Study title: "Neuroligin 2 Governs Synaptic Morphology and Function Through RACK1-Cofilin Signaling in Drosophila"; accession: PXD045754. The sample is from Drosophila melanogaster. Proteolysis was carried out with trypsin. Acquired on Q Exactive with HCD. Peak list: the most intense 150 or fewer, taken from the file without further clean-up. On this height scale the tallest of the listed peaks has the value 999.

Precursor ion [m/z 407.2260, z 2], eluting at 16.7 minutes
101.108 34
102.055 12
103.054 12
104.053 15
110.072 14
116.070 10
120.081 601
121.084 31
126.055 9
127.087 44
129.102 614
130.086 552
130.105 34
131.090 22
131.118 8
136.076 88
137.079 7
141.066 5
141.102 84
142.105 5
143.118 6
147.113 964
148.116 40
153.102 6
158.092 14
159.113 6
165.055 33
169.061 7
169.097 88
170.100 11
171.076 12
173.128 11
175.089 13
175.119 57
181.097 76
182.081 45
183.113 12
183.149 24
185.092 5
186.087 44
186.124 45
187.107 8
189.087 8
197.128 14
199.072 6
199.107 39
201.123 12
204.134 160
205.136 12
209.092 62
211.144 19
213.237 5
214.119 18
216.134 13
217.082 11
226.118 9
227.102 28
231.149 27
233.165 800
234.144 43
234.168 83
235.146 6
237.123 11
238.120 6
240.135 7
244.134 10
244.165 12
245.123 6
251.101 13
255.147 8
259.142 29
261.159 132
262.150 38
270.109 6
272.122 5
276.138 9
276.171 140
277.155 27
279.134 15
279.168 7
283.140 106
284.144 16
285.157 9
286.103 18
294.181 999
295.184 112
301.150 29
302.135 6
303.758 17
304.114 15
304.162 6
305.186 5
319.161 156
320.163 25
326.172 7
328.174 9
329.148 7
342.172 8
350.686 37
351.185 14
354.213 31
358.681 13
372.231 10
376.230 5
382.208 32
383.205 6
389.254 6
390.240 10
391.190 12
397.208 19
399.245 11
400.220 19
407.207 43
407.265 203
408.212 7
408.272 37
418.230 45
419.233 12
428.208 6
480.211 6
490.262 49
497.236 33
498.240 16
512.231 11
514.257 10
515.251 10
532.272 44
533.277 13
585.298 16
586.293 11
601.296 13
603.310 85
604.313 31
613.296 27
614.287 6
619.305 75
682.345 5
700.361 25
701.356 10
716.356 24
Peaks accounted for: 101.11: immonium K | 129.10: y1-H2O | 130.09: y1-NH3 | 130.11: y1-H2O isotope | 131.09: y1-NH3 isotope | 147.11: y1 | 148.12: y1 isotope | 183.15: a2 | 186.12: y2-H2O | 187.11: y2-NH3 | 204.13: y2 | 205.14: y2 isotope | 211.14: b2 | 272.12: int(VN[+0.9840]G) | 283.14: int(PAN) | 284.14: int(PAN) isotope | 285.16: int(ANV) | 301.15: y3-H2O | 302.14: y3-NH3 | 319.16: y3 | 320.16: y3 isotope | 329.15: int(NVN[+0.9840]) | 342.17: y7-NH3++ | 350.69: y7++ | 351.19: y7++ isotope | 382.21: int(PANV) | 400.22: y4-H2O | 418.23: y4 | 419.23: y4 isotope | 497.24: int(PANVN[+0.9840]) | 498.24: int(PANVN[+0.9840]) isotope | 515.25: y5-NH3 | 532.27: y5 | 533.28: y5 isotope | 603.31: y6 | 604.31: y6 isotope | 700.36: y7
Sequences that fit:
#1 LPANVN[+0.9840]GK (0.99)
Theoretical neutral mass: 812.4392 Da | Intensity explained: 40% | Order not fixed by the main ion series: none